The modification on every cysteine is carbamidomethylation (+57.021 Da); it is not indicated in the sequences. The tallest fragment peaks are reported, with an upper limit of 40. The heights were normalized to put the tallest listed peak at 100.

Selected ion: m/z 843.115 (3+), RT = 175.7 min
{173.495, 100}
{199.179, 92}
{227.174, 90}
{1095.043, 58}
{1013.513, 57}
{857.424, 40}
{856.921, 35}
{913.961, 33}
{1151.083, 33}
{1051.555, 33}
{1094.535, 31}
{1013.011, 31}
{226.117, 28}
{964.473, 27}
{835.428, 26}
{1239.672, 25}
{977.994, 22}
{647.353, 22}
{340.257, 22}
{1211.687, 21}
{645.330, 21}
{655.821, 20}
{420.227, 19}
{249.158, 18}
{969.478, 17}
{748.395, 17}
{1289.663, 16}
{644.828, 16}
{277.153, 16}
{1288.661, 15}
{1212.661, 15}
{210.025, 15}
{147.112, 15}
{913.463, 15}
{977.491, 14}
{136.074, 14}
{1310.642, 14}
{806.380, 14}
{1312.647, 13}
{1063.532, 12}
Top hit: unassigned

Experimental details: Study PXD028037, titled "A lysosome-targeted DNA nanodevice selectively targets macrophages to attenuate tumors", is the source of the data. organism=Mus musculus. Proteins were digested with trypsin. Spectra from Orbitrap Fusion Lumos, fragmentation method HCD.